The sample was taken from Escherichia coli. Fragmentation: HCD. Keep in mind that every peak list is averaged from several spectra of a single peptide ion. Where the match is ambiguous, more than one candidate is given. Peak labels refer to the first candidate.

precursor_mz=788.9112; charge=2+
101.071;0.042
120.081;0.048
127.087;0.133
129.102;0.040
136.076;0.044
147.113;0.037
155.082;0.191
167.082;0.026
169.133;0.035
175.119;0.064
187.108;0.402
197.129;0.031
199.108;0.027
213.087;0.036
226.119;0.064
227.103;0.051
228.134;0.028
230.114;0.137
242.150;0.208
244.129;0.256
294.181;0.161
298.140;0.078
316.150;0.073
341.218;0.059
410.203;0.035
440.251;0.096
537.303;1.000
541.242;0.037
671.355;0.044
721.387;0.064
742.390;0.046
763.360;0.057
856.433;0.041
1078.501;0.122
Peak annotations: y6+ (537.303), y2+ (187.108), y3+ (244.129), b2+ (242.150), int. GP (155.082), int. PPV (294.181), int. GP-CO (127.087), y5+ (440.251), y3-H2O+ (226.119), y8+ (721.387), b3+ (341.218), b8+ (742.390), b7+ (671.355), imm Q (101.071), b9+ (856.433), int. PV-CO (169.133), int. PV (197.129), int. QV (228.134)
Ranking:
#1 LQVAAGMANPSPPVGPA: 0.99
Modified residues: none
Elemental formula: C69H113N19O21S
Calculated monoisotopic mass: 1575.8079 Da
Matched intensity: 76%
Cleavages seen: 9 of 16